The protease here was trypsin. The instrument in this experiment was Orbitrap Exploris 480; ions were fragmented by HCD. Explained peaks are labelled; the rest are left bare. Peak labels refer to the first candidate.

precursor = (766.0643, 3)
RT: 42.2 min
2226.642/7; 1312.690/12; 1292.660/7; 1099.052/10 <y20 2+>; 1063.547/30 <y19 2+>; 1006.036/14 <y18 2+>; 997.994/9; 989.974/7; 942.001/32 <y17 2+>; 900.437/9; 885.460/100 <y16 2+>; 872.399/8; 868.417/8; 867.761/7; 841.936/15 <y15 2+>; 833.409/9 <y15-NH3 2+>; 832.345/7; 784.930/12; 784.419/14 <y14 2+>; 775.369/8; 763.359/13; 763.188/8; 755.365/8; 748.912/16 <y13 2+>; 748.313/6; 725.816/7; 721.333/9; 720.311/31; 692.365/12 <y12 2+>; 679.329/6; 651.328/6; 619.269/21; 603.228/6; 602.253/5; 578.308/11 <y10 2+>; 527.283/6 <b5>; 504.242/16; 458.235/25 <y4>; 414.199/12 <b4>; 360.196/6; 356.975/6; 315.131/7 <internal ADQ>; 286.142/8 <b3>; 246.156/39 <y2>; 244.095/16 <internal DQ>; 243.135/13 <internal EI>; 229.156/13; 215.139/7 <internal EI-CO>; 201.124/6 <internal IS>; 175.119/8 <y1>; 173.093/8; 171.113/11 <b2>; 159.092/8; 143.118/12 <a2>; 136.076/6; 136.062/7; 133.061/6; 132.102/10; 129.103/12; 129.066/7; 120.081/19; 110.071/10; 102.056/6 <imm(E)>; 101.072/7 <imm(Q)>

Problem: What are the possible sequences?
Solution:
#1 VADQISDAILDEIIARDPDAR, 0.99